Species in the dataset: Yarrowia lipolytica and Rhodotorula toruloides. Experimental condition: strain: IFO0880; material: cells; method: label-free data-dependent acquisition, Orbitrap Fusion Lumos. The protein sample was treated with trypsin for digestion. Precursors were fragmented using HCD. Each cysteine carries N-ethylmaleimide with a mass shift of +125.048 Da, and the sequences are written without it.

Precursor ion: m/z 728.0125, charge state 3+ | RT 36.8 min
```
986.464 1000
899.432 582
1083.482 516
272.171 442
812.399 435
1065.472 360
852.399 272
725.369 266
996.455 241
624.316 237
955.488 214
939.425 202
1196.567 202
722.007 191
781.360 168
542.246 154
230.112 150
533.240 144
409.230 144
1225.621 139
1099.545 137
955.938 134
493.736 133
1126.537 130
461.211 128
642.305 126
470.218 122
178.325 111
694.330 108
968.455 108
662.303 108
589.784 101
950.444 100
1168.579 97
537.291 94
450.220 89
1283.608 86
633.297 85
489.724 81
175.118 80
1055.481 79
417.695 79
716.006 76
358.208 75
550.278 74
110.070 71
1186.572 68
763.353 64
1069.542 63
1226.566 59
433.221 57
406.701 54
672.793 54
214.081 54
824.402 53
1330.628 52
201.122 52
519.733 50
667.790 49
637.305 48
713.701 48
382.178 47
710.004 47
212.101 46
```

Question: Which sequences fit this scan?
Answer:
* RFEFGGSASGSLSSSTSQHPR (99%)

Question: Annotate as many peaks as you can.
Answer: y1 (175.118), y2 (272.171), y3 (409.230), y4 (537.291), y5 (624.316), y6 (725.369), y7 (812.399), y7^2+ (406.701), y8 (899.432), y8^2+ (450.220), y9 (986.464), y9^2+ (493.736), y10 (1099.545), y10^2+ (550.278), y11 (1186.572), y13 (1330.628), b3 (433.221), b5 (637.305), b6 (694.330), b7 (781.360), b8 (852.399), b9 (939.425), b9^2+ (470.218), b10 (996.455), b11 (1083.482), b11^2+ (542.246), b12 (1196.567), b13 (1283.608), b13^2+ (642.305), b19^2+ (955.938), y9-H2O (968.455), y11-H2O (1168.579), y12-NH3 (1226.566), b7-H2O (763.353), b7-H2O^2+ (382.178), b8-H2O^2+ (417.695), b9-H2O^2+ (461.211), b10-H2O^2+ (489.724), b11-H2O (1065.472), b11-H2O^2+ (533.240), b12-H2O^2+ (589.784), b13-H2O^2+ (633.297), a8 (824.402), p-H2O^3+ (722.007), int SL (201.122), imm H (110.070)

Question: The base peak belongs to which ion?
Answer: Peak at m/z 986.464, assigned y9: the last 9 residues (SSSTSQHPR), charge 1+.

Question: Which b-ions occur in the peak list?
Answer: b3, b5, b6, b7, b8, b9, b10, b11, b12, b13 and b19.

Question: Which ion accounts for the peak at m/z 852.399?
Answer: Ion b8 is the peak at m/z 852.399: the first 8 residues (RFEFGGSA), charge 1+.

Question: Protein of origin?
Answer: Homoaconitase, mitochondrial (RHTO0S_02e06700g, A0A061AI12, Rhodotorula toruloides), residues 273 to 293 (other genes whose proteins hold it: 1).